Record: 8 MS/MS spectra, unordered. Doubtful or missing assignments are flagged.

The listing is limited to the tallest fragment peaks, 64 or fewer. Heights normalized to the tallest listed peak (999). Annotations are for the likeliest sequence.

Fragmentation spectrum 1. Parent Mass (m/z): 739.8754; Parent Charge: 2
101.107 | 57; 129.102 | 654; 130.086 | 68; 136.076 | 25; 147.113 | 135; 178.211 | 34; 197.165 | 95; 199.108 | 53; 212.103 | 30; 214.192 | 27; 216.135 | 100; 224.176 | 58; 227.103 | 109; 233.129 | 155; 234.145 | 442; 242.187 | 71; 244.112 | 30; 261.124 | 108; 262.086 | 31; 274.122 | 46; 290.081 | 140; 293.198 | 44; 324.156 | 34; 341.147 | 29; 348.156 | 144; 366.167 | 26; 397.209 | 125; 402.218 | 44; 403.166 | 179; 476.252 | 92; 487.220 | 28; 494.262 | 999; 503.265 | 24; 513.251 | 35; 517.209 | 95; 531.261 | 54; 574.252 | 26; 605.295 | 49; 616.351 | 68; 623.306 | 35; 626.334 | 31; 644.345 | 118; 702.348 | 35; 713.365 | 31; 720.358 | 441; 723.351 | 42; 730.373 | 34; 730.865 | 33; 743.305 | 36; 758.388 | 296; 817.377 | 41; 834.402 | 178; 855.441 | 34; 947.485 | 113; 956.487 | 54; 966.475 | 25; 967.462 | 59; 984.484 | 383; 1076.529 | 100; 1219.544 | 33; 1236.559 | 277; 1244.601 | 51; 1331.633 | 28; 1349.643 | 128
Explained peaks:
y1 +K 147.113
y2 +S 234.145
y3 +Y 397.209
y4 +P 494.262
y5 +E 623.306
y6 +P 720.358
y7 +N 834.402
y8 +L 947.485
y9 +E 1076.529
y10 +C(+57.02) 1236.559
y11 +L 1349.643
b2 +KL 242.187
b3 +C(+57.02) 402.218
b4 +E 531.261
b5 +L 644.345
b6 +N 758.388
b7 +P 855.441
b8 +E 984.484
b10 +PY 1244.601
b11 +S 1331.633
y1-H2O 129.102
y1-NH3 130.086
y2-H2O 216.135
y4-H2O 476.252
y5-H2O 605.295
y6-H2O 702.348
y7-NH3 817.377
y10-NH3 1219.544
b2-H2O 224.176
b4-H2O 513.251
b5-H2O 626.334
b8-H2O 966.475
b8-NH3 967.462
a1 101.107
a2 214.192
a4 503.265
a5 616.351
a8 956.487
precursor-H2O++ 730.373
precursor-NH3++ 730.865
internal PE-CO 199.108
internal NP 212.103
internal PE 227.103
internal PY-CO 233.129
internal PY 261.124
internal C(+57.02)E-CO 262.086
internal LC(+57.02) 274.122
internal C(+57.02)E 290.081
internal PEP 324.156
internal NPE 341.147
internal PYS 348.156
internal LC(+57.02)E 403.166
internal PEPY 487.220
internal C(+57.02)ELN 517.209
internal PEPYS 574.252
imm(Y) 136.076
Likeliest peptide: KLC(+57.02)ELNPEPYSK at M+1, high
Intensity explained: 95%

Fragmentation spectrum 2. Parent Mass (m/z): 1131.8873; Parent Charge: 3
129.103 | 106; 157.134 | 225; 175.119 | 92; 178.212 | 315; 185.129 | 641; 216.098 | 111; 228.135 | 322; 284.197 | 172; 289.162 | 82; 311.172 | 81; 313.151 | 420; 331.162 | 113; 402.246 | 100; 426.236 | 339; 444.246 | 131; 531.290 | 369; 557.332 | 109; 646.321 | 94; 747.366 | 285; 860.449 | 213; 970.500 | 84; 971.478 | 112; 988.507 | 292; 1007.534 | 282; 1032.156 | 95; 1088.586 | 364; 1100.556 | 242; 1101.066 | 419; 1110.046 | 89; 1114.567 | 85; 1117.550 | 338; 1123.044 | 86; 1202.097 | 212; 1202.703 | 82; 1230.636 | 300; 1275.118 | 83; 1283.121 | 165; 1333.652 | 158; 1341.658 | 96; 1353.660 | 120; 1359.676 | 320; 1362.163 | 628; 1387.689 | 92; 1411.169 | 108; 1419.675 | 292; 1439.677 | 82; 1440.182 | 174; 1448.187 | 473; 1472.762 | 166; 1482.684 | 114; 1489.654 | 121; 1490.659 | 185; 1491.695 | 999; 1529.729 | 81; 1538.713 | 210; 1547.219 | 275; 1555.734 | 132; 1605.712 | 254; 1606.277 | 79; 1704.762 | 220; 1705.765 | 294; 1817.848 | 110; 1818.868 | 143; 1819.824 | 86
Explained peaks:
y1 +R 175.119
y2 +N 289.162
y3 +I 402.246
y4 +E 531.290
y5 +D 646.321
y6 +T 747.366
y7 +L 860.449
y8 +Q 988.507
y9 +E 1117.550
y10 +I 1230.636
y11 +E 1359.676
y12 +I 1472.762
y17++ 1007.534
y19++ +AD 1100.556
y22++ +YSD 1283.121
y23++ +T 1333.652
y24++ +G 1362.163
y25++ +N(+0.98) 1419.675
y26++ +G 1448.187
y27++ +S 1491.695
y28++ +Q 1555.734
b2 +LA 185.129
b3 +V 284.197
y8-H2O 970.500
y8-NH3 971.478
y11-H2O 1341.658
y24-NH3++ 1353.660
y25-NH3++ 1411.169
y26-NH3++ 1439.677
y27-H2O++ 1482.684
y28-NH3++ 1547.219
a2 157.134
internal QS 216.098
internal VQ 228.135
y19++ iso1 1101.066
y26-NH3++ iso1 1440.182
Likeliest peptide: LAVQSGN(+0.98)GTYSDADRGSIQIEIEQLTDEINR, high
Error: +2.0 ppm
Intensity explained: 66%

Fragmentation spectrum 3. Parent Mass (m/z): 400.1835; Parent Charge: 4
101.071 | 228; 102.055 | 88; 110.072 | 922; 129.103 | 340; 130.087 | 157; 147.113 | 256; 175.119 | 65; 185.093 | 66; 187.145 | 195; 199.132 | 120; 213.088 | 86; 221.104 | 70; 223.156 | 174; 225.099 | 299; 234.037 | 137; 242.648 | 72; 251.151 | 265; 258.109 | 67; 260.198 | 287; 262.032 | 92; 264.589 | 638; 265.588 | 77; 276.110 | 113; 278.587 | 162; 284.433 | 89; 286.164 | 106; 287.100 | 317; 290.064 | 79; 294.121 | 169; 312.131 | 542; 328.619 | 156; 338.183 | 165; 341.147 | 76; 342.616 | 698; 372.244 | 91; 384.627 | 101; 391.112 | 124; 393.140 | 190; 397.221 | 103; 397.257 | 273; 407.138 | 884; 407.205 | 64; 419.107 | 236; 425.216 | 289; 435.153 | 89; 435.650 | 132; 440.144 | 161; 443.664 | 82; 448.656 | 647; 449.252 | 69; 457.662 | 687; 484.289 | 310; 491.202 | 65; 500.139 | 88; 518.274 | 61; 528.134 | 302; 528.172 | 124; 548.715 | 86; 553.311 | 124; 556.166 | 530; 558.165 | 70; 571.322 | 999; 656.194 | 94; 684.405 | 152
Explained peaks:
y1 +K 147.113
y2 +I 260.198
y3 +H 397.257
y3++ 199.132
y4 +S 484.289
y4++ 242.648
y5 +S 571.322
y5++ 286.164
y6 +I 684.405
b2 +(+42.01)-TN 258.109
y1-H2O 129.103
y1-NH3 130.087
y5-H2O 553.311
b3-CH4SO 341.147
internal SSH-H2O 294.121
internal SSH 312.131
internal SHI 338.183
internal ISSH 425.216
imm(H) 110.072
Likeliest peptide: (+42.01)-TNM(+15.99)T(+79.97)NLTISSHIK, medium / (+42.01)-TNM(+15.99)TNLT(+79.97)ISSHIK, very low

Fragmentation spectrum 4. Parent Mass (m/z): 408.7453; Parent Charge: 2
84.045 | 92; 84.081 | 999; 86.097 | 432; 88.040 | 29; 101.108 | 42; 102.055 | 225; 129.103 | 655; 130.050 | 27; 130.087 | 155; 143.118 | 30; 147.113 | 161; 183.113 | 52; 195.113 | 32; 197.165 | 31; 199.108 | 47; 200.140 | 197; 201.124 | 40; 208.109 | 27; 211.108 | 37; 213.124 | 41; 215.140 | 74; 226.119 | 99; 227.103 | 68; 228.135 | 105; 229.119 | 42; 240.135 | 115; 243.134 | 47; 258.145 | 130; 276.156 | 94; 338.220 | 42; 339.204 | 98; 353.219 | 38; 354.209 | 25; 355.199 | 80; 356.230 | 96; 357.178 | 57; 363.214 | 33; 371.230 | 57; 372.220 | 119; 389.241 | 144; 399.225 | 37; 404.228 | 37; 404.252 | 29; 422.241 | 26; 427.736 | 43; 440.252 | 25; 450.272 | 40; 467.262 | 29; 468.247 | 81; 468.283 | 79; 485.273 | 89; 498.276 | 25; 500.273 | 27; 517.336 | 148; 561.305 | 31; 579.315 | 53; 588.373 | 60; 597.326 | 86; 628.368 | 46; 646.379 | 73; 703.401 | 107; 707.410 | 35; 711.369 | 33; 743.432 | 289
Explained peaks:
y3 +SGI 276.156
y4 +K 404.252
y5 +L 517.336
y6 +E 646.379
b5 628.368
y3-H2O 258.145
a1 143.118
imm(E-H2O) 84.045
imm(K-NH3) 84.081
imm(L/I) 86.097
imm(K) 101.108
imm(E) 102.055
Likeliest peptide: (+42.01)-KELKSGI, fairly high
Error: +1.0 ppm
Intensity explained: 36%

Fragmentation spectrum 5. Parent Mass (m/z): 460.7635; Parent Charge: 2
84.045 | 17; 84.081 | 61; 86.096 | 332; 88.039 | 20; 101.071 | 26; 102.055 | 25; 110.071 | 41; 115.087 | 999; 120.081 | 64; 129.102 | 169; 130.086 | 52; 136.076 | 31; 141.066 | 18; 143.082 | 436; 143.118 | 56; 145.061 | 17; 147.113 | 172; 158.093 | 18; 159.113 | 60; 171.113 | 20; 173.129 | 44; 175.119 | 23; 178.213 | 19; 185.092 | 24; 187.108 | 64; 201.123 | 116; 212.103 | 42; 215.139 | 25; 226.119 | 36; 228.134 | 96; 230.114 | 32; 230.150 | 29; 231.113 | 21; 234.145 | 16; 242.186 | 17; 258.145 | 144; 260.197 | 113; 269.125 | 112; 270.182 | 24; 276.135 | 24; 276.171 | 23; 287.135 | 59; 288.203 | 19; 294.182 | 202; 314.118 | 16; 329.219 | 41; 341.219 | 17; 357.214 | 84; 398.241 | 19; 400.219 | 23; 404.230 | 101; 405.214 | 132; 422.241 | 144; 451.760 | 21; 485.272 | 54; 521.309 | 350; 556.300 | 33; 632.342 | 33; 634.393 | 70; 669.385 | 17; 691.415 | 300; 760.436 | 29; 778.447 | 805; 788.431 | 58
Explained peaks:
y1 +K 147.113
y2 +F 294.182
y3 +Q 422.241
y4 +V 521.309
y5 +I 634.393
y6 +G 691.415
y7 +S 778.447
y1-H2O 129.102
y1-NH3 130.086
y2-H2O 276.171
y3-H2O 404.230
y3-NH3 405.214
y7-H2O 760.436
a2 201.123
a3 258.145
internal GI-CO 143.118
internal SG 145.061
internal GI 171.113
internal VQ 228.134
internal GIV 270.182
internal QF 276.135
internal IVQ 341.219
internal SGIV 357.214
internal GIVQ 398.241
imm(Q-NH3) 84.045
imm(K-NH3) 84.081
imm(L/I) 86.096
imm(Q) 101.071
imm(F) 120.081
Likeliest peptide: (+42.01)-VSGIVQFK at M+1, fairly high
Intensity explained: 58%

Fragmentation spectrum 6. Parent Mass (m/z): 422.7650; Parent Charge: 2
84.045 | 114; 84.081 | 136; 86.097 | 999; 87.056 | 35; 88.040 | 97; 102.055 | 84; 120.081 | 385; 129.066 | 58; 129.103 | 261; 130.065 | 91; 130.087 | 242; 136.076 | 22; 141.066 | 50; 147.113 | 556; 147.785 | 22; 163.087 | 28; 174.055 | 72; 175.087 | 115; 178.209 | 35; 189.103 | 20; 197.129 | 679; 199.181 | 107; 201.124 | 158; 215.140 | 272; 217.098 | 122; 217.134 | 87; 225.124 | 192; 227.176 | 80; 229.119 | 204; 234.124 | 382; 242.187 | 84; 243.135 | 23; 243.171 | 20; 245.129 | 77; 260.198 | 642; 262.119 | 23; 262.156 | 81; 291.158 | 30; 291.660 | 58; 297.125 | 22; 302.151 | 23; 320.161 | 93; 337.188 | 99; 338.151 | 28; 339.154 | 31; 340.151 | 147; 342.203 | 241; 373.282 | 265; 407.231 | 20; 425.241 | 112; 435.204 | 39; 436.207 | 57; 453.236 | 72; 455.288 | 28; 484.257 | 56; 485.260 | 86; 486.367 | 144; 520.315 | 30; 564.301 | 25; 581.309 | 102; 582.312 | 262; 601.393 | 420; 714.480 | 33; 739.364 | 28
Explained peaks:
y1 +K 147.113
y2 +I 260.198
y3 +I 373.282
y4 +L 486.367
y5 +N(+0.98) 601.393
y6 +L 714.480
b2 +EL 243.135
y1-H2O 129.103
y1-NH3 130.087
y2-H2O 242.187
y2-NH3 243.171
b2-H2O 225.124
b3-H2O 340.151
b4-H2O 453.236
a1 102.055
a2 215.140
internal LI-CO 199.181
internal LN(+0.98)-CO 201.124
internal LI 227.176
internal LN(+0.98) 229.119
internal LN(+0.98)L 342.203
internal LN(+0.98)LI 455.288
imm(E-H2O) 84.045
imm(K-NH3) 84.081
imm(L/I) 86.097
Likeliest peptide: ELN(+0.98)LIIK at M+1, high
Intensity explained: 60%

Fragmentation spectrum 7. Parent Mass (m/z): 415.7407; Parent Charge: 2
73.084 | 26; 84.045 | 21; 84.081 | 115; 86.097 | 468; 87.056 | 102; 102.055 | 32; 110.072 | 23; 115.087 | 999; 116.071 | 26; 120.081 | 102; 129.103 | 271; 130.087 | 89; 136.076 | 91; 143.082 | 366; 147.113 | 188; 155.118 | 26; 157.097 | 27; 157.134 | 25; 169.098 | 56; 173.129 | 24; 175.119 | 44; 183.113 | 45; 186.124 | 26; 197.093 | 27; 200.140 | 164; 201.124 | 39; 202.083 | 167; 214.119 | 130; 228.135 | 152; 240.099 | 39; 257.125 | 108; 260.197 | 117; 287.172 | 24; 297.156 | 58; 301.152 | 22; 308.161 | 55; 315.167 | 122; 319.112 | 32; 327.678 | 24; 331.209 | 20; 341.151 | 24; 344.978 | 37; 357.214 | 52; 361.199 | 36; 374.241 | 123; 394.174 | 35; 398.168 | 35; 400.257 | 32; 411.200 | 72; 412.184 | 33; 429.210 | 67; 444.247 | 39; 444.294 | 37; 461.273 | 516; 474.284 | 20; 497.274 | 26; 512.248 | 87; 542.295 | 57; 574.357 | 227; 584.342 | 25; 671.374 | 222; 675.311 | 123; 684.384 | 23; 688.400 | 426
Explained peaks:
y1 +K 147.113
y2 +I 260.197
y3 +N 374.241
y4 +S 461.273
y5 +I 574.357
y6 +N 688.400
y1-H2O 129.103
y1-NH3 130.087
y3-NH3 357.214
y4-NH3 444.247
y6-NH3 671.374
a2 228.135
internal NIS-H2O 297.156
internal NIS 315.167
internal NISN 429.210
imm(K-NH3) 84.081
imm(L/I) 86.097
imm(N) 87.056
Likeliest peptide: (+42.01)-VNISNIK at M+1, fairly high
Intensity explained: 49%

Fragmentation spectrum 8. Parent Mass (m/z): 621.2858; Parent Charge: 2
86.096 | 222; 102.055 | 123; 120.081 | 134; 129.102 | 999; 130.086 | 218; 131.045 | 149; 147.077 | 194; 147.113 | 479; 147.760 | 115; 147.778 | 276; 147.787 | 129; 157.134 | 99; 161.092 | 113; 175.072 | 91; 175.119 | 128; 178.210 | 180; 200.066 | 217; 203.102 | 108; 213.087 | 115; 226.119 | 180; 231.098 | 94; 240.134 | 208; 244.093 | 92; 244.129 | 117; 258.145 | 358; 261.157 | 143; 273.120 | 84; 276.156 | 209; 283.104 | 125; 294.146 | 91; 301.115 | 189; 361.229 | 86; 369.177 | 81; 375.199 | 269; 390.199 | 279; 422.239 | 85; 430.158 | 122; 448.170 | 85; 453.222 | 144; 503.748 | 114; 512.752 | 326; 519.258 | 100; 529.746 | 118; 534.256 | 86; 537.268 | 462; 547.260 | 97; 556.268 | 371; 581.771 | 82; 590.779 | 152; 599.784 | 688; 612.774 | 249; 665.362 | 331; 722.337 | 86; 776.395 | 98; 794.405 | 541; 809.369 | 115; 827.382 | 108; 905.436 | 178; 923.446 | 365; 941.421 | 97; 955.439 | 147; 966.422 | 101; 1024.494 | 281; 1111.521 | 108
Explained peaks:
y1 +K 147.113
y2 +E 276.156
y3 +N 390.199
y4 +F 537.268
y5 +K 665.362
y6 +E 794.405
y7 +E 923.446
y8 +T 1024.494
y8++ 512.752
y9 +S 1111.521
y9++ 556.268
y1-H2O 129.102
y1-NH3 130.086
y2-H2O 258.145
y4-H2O 519.258
y6-H2O 776.395
y7-H2O 905.436
y7-H2O++ 453.222
y8-H2O++ 503.748
y9-H2O++ 547.260
a1 102.055
internal TE-CO 203.102
internal TE-H2O 213.087
internal TE 231.098
internal NE 244.093
internal EEKF 534.256
imm(F) 120.081
Likeliest peptide: (+42.01)-SSTEEKFNEK at M+1, fairly high
Intensity explained: 54%

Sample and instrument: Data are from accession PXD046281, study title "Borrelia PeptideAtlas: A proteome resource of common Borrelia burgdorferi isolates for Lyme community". The biological source of the sample is Borreliella burgdorferi. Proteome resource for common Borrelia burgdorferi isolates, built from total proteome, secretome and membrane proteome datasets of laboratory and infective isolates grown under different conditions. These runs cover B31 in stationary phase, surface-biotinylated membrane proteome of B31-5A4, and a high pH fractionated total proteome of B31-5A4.